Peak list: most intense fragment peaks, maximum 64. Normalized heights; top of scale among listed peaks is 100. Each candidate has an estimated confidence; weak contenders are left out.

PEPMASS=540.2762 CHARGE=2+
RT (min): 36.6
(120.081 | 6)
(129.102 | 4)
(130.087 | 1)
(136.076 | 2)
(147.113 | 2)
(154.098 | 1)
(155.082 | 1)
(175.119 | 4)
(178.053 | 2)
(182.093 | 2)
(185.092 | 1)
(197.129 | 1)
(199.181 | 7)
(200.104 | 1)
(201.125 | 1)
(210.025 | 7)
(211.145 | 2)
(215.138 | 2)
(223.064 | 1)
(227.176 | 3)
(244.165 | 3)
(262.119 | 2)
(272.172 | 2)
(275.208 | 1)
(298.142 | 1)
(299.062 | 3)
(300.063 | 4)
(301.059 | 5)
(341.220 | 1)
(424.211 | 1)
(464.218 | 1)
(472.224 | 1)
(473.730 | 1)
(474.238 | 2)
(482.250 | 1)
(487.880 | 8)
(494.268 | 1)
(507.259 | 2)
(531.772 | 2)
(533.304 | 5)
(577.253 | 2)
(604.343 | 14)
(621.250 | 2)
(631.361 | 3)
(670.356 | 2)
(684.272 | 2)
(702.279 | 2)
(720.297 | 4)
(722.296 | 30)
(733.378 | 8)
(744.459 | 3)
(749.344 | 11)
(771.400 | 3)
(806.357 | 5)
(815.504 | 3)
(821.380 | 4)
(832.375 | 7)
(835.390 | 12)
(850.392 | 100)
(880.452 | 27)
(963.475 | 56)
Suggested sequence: QAFEASVATR (confident)
Modified residues: none; Chemical formula: C46H74N14O16; Theoretical neutral mass: 1078.5407 Da; Share of listed intensity explained: 17%; Cleavages seen: 5 of 9; Organism: Chlamydomonas reinhardtii; Observed mass: 1078.538 Da
Ions assigned: 120.08 F immonium, 175.12 y1, 182.09 b2-H2O, 200.10 b2, 533.30 y5, 604.34 y6, 733.38 y7, 880.45 y8

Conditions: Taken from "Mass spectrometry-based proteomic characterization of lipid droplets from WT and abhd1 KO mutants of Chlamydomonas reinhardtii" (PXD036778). The sample derives from Chlamydomonas reinhardtii. Lipid droplets were isolated from nitrogen-starved Chlamydomonas reinhardtii wild type and two abhd1 insertional knockout mutants. Label-free proteomics compares the LD protein composition between the mutants and wild type, with three replicates each. Experimental condition: material: isolated lipid droplets; treatment: nitrogen starvation; genotype: wild type. Proteins were proteolysed with trypsin. The instrument in this experiment was Q Exactive HF.